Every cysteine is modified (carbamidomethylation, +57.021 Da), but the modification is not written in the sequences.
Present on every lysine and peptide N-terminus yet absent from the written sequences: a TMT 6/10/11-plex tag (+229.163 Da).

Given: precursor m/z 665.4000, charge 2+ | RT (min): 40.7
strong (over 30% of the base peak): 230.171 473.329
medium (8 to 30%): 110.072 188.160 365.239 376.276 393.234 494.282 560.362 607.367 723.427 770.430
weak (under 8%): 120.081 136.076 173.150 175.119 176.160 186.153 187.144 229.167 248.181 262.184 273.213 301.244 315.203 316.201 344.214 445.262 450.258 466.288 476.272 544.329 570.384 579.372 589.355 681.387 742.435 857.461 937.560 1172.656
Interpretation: YTIYSPK, confident, 99%
Modified residues: only the fixed ones
Molecular formula: C58[13C]8H102N10[15N]2O16
Precursor mass error: +8.2 ppm
Protein: Leucine--tRNA ligase, cytoplasmic (Lars1, Q8BMJ2)
Taxon: Mus musculus
Ion assignments: y1 = 376.276 | y2 = 473.329 | y3 = 560.362 | y4 = 723.427 | y6 = 937.560 | b1 = 393.234 | b2 = 494.282 | b3 = 607.367 | b4 = 770.430 | b5 = 857.461 | b2-H2O = 476.272 | b3-H2O = 589.355 | a1 = 365.239 | a2 = 466.288 | a3 = 579.372 | a4 = 742.435 | Y immonium = 136.076 | cleaved tag = 230.171

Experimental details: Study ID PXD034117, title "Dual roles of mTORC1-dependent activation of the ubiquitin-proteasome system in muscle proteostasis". Species: Mus musculus. Conditions of this sample: material: skeletal muscle. Proteins were subjected to digestion with trypsin. The measurements were made on Q Exactive HF.